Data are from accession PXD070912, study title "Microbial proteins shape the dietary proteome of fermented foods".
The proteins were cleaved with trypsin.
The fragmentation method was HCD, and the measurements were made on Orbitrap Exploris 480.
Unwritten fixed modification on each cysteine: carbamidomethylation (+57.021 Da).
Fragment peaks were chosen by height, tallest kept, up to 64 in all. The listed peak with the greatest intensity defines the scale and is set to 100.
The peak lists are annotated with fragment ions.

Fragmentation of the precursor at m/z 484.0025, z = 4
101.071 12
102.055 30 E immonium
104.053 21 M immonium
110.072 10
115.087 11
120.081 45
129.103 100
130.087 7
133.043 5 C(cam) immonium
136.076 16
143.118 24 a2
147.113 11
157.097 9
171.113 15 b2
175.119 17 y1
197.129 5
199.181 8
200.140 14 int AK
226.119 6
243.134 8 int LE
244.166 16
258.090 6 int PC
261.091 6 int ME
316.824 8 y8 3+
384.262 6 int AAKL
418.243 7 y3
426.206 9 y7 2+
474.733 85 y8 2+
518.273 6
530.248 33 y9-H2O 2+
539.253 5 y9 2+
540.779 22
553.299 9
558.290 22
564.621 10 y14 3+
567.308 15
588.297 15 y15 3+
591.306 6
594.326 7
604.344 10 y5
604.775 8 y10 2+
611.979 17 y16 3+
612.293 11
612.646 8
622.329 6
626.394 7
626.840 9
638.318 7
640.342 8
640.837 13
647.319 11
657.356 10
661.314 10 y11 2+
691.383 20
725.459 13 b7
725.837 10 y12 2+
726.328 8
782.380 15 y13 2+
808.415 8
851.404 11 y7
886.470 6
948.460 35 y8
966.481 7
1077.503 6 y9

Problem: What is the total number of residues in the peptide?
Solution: Residues: 17.

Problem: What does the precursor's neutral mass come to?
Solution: 1931.981 Da, the result of (m/z minus 1.00728) times 4.

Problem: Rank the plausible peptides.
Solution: VAAKLELMEPCSSVKDR - confident, 99%

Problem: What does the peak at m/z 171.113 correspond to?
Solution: Peak m/z 171.113 -> b2: the first 2 residues (VA), charge 1+.

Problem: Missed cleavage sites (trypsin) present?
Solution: 2 missed, following K4 and K15.

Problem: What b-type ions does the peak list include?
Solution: b2 and b7.